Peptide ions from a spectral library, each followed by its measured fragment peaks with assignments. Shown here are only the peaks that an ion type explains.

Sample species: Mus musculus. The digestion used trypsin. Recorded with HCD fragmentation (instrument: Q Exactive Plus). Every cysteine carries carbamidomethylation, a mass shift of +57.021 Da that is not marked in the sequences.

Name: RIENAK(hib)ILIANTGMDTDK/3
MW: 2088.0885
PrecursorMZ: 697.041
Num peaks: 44
129.102 115 y1-H2O+
130.087 36 y1-NH3+
147.113 103 y1+
157.134 68 IA-CO internal
185.128 50 IA internal
186.088 51 NA internal
199.182 184 IL-CO internal
216.099 90 NT internal
227.176 109 IL internal
262.140 126 y2+
299.173 51 IAN internal
363.189 235 y3+
390.723 70 b6-H2O++
399.728 283 b6++
405.146 73 TGMD internal
456.271 67 b7++
460.208 58 y4-H2O+
478.218 221 y4+
512.811 43 b8++
556.322 114 a5+
584.320 208 b5+
609.256 98 y5+
666.279 314 y6+
767.326 234 y7+
770.455 193 a6+
780.436 42 b6-H2O+
781.416 68 b6-NH3+
798.450 999 b6+
863.354 52 y8-H2O+
864.343 121 y8-NH3+
881.372 306 y8+
883.540 531 a7+
911.534 971 b7+
934.399 77 y9-H2O+
935.376 153 y9-NH3+
952.404 568 y9+
996.621 272 a8+
1024.619 564 b8+
1047.480 64 y10-H2O+
1048.468 61 y10-NH3+
1065.490 310 y10+
1161.538 36 y11-NH3+
1178.567 136 y11+
1208.734 44 b10+
Assignment confidence: probable, 90%

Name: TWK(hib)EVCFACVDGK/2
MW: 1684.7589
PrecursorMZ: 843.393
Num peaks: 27
120.081 266 imm F
129.102 456 y1-H2O+
130.086 209 y1-NH3+
133.043 337 imm C(cam)
147.113 355 y1+
159.092 328 imm W
204.134 547 y2+
260.140 908 a2+
288.135 394 b2+
301.155 136 y3-H2O+
319.161 999 y3+
371.139 286 EVC-H2O internal
379.142 558 CFA internal
389.149 132 EVC internal
418.231 370 y4+
443.251 224 K(hib)EV internal
478.216 136 VCFA internal
502.269 351 b3+
578.263 417 y5+
631.306 184 b4+
649.301 375 y6+
796.373 231 y7+
956.393 469 y8+
1055.470 364 y9+
1166.515 149 y10-H2O+
1184.511 366 y10+
1398.635 190 y11+
Assignment confidence: probable, 90%

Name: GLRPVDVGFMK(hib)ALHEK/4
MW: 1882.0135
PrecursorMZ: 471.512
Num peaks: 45
104.053 131 imm M
110.072 140 imm H
112.087 32 imm R-NH3
120.081 515 imm F
129.102 59 y1-H2O+
130.087 39 y1-NH3+
143.118 214 a2+
147.113 54 y1+
171.114 37 b2+
177.103 340 GF-CO internal
205.098 93 GF internal
239.115 31 HE-CO internal
249.099 30 HE-H2O internal
251.151 51 LH internal
253.166 31 b5-H2O++
258.145 76 y2-H2O+
267.110 136 HE internal
276.157 89 y2+
299.220 30 a3+
312.155 97 PVD internal
319.686 35 b6++
322.187 82 ALH internal
327.214 271 b3+
346.179 33 MK(hib) internal
380.194 41 LHE internal
395.205 28 y3-H2O+
399.261 34 K(hib)AL internal
406.238 73 y6++
413.216 269 y3+
417.217 67 MK(hib)A internal
451.232 86 ALHE internal
462.756 28 b9-NH3++
468.257 142 RPVD internal
495.341 104 a5+
523.338 80 b5+
526.301 135 y4+
573.804 40 y9++
597.337 289 y5+
638.364 999 b6+
737.427 35 b7+
793.461 46 y6-H2O+
794.457 94 b8+
811.469 315 y6+
942.513 169 y7+
1146.600 28 y9+
Assignment confidence: probable, 90%

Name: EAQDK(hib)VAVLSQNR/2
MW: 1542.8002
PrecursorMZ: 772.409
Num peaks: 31
101.071 150 imm Q
173.092 55 a2+
175.119 160 y1+
183.076 83 b2-H2O+
200.103 56 AQ internal
216.097 41 SQ internal
244.093 80 QD internal
272.135 41 y2-NH3+
289.163 52 y2+
311.135 180 b3-H2O+
329.146 35 b3+
330.166 88 DK(hib) internal
417.221 43 y3+
426.168 100 b4-H2O+
429.235 38 DK(hib)V internal
458.222 55 QDK(hib) internal
487.228 61 y4-NH3+
504.254 299 y4+
600.315 40 y5-NH3+
617.339 409 y5+
628.338 31 b11++
640.296 64 b5-H2O+
658.306 40 b5+
663.368 40 y11-H2O++
716.409 328 y6+
769.432 33 y7-H2O+
770.422 38 y7-NH3+
787.446 999 y7+
886.513 583 y8+
1100.648 170 y9+
1215.681 210 y10+
Assignment confidence: probable, 90%

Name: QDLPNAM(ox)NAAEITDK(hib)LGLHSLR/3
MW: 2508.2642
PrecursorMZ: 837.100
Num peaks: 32
110.071 170 imm H
158.092 111 y1-NH3+
175.118 241 y1+
184.108 98 PN-CO internal
187.145 189 IT-CO internal
212.103 424 PN internal
215.140 86 IT internal
216.097 143 a2+
226.083 314 b2-H2O+
227.066 242 b2-NH3+
244.094 850 b2+
283.141 180 PNA internal
333.126 107 NAM(ox) internal
340.149 116 b3-NH3+
357.177 480 b3+
375.235 317 y3+
430.176 197 PNAM(ox) internal
512.293 329 y4+
544.220 131 PNAM(ox)N internal
551.254 94 b5-NH3+
622.289 113 b6-NH3+
669.892 84 y11++
682.404 999 y6+
795.487 486 y7+
935.980 84 y16++
1009.623 360 y8+
1124.639 375 y9+
1225.693 807 y10+
1338.779 314 y11+
1467.821 213 y12+
1538.856 231 y13+
1539.861 239 y13+ M+1
Assignment confidence: probable, 90%

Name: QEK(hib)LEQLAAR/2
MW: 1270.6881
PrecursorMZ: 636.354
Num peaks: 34
101.071 81 a1+
102.055 29 imm E
158.093 64 y1-NH3+
175.119 278 y1+
229.131 47 y2-NH3+
230.114 168 a2+
240.098 245 b2-H2O+
241.082 76 b2-NH3+
243.135 62 LE internal
246.156 137 y2+
258.109 139 b2+
300.168 50 y3-NH3+
300.227 92 K(hib)L-CO internal
317.194 274 y3+
328.225 31 K(hib)L internal
371.194 65 LEQ internal
430.279 216 y4+
454.231 147 b3-H2O+
455.216 553 b3-NH3+
457.269 40 EK(hib)L internal
472.244 102 b3+
541.312 103 y5-NH3+
558.338 431 y5+
567.315 58 b4-H2O+
568.305 57 b4-NH3+
627.349 860 prec-H2O++
669.371 118 y6-H2O+
687.381 999 y6+
696.355 52 b5-H2O+
783.438 28 y7-NH3+
800.466 912 y7+
824.425 49 b6-H2O+
1014.599 527 y8+
1143.649 92 y9+
Assignment confidence: probable, 90%